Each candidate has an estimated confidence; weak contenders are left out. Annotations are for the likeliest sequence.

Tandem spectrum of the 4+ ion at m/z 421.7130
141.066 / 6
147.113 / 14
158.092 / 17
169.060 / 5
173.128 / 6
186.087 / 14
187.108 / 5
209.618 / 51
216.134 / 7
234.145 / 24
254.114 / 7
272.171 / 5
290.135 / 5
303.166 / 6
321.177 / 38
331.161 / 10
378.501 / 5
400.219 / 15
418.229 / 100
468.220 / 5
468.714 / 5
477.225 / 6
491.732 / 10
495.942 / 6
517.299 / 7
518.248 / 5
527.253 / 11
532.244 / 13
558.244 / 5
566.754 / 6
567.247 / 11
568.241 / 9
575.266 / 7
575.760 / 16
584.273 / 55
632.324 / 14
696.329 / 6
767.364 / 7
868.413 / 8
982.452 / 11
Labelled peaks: 147.113 [y1] | 234.145 [y2] | 321.177 [y3] | 418.229 [y4] | 209.618 [y4++] | 517.299 [y5] | 632.324 [y6] | 186.087 [b2] | 477.225 [b9++] | 584.273 [b11++] | 216.134 [y2-H2O] | 303.166 [y3-H2O] | 400.219 [y4-H2O] | 169.060 [b2-NH3] | 468.220 [b9-H2O++] | 468.714 [b9-NH3++] | 518.248 [b10-NH3++] | 575.266 [b11-H2O++] | 575.760 [b11-NH3++] | 158.092 [a2]
Candidate peptides:
- NANTAKHDTVDVPSSK, 0.99
Monoisotopic mass: 1682.8224 Da
Precursor error: +0.3 ppm
Order not shown by the fragments: N1-A2, N3-T9

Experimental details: The sample: material: cell lysate; treatment: vehicle (DMSO); time: 4 h. For digestion, trypsin was used. Data were collected on Orbitrap Fusion.